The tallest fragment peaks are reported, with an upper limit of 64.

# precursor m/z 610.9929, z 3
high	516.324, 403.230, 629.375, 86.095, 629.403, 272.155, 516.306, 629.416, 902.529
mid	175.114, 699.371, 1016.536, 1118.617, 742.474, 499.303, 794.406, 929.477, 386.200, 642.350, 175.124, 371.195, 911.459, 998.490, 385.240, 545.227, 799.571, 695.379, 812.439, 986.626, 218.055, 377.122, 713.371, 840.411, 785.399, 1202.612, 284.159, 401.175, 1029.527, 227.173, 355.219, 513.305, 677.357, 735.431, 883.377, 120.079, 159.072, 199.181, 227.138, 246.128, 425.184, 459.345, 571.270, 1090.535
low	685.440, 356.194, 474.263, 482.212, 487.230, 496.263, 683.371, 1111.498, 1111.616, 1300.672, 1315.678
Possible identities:
1. SALLQEATDC[Carbamidomethyl]LILLDR: almost certain
Monoisotopic mass: 1829.9557 Da | Intensity explained: 34% | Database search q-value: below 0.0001 | Source protein: TELO2-interacting protein 2 (TTI2, Q6NXR4) | Protein's organism: Homo sapiens | Measured neutral mass: 1829.957 Da
Peak annotations:
mz,ion
86.095,immonium L/I
371.195,int LQE
385.240,b4
386.200,y3-17
403.230,y3
513.305,b5
516.306,y4
629.403,y5
642.350,b6
695.379,b7-18
713.371,b7
742.474,y6
902.529,y7
911.459,b9-18
1300.672,y11-18
1315.678,b12

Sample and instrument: Sample source (organism): Homo sapiens. Cleaved with trypsin. For these measurements the instrument was TripleTOF 5600.